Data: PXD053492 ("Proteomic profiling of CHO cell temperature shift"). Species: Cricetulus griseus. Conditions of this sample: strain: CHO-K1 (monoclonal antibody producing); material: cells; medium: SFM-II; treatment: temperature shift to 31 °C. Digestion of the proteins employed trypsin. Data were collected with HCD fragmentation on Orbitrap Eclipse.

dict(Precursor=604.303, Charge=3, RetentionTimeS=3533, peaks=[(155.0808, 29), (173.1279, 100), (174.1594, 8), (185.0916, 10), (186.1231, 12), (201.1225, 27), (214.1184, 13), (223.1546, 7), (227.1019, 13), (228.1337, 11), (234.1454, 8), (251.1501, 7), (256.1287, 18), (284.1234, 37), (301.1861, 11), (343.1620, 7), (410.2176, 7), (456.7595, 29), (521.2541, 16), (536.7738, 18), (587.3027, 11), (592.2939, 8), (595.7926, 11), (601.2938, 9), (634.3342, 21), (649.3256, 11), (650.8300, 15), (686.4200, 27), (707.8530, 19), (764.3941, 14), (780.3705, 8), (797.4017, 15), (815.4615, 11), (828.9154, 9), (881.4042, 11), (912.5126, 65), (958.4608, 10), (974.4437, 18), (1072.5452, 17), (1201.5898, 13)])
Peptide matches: {"GPELNVEC(cam)PEGSLKGPK": "99%"}
PTMs: carbamidomethylation on C8; Formula: C77H127N21O27S; Explained intensity: 75%; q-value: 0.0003; Observed mass: 1809.887 Da; Specificity: one end was not made by the enzyme; Stretches of unproven order: G1-P2, G11-K14, G15-K17
Fragment annotation:
| m/z | ion |
|---|---|
| 155.0808 | b2 |
| 173.1279 | int SL-CO |
| 186.1231 | int KG |
| 201.1225 | int SL |
| 214.1184 | int NV |
| 227.1019 | int PE |
| 228.1337 | int LN |
| 256.1287 | a3 |
| 284.1234 | b3 |
| 301.1861 | y3 |
| 343.1620 | int NVE |
| 456.7595 | y9(2+) |
| 536.7738 | y10(2+) |
| 592.2939 | y11-H2O(2+) |
| 601.2938 | y11(2+) |
| 650.8300 | y12(2+) |
| 686.4200 | y7 |
| 707.8530 | y13(2+) |
| 764.3941 | y14(2+) |
| 815.4615 | y8 |
| 828.9154 | y15(2+) |
| 912.5126 | y9 |
| 1072.5452 | y10 |
| 1201.5898 | y11 |